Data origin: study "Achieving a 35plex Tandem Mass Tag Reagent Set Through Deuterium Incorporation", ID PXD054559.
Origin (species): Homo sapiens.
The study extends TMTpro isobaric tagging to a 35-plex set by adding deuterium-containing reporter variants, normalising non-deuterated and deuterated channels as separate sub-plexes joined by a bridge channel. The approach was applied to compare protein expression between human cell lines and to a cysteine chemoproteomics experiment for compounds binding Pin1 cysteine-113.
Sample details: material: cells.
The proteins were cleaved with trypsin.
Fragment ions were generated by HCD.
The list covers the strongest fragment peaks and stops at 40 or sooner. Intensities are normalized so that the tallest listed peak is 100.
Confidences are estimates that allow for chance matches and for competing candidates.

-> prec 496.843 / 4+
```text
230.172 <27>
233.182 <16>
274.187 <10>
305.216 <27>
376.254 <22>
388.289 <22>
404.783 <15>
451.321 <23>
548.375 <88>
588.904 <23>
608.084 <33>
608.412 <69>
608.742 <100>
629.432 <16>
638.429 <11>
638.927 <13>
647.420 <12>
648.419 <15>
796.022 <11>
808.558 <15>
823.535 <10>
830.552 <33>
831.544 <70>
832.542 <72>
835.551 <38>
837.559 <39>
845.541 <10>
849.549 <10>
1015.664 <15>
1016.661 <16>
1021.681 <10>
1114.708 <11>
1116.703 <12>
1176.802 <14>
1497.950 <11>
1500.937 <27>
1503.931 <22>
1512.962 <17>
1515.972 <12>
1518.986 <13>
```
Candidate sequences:
* [+304.2071]-AK[+304.2071]PVK[+304.2071]PK[+304.2071] - 98%
PTMs: a TMTpro tag on the N-terminus, a TMTpro tag on K2, a TMTpro tag on K5 and a TMTpro tag on K7 | Calculated monoisotopic mass: 1983.3351 Da | Backbone bonds with an ion: 4 of 6 | From protein: Histone H1.0 (H1-0, P07305) | Protein positions: 176-182 | Taxon: Homo sapiens | Measured neutral mass: 1983.343 Da | Order taken from the database: P3-K5
Interpreted peaks: 451.321: y1; 548.375: y2; 1176.802: y5; 588.904: y5²⁺; 376.254: b1; 808.558: b2; 404.783: b2²⁺; 305.216: tag ion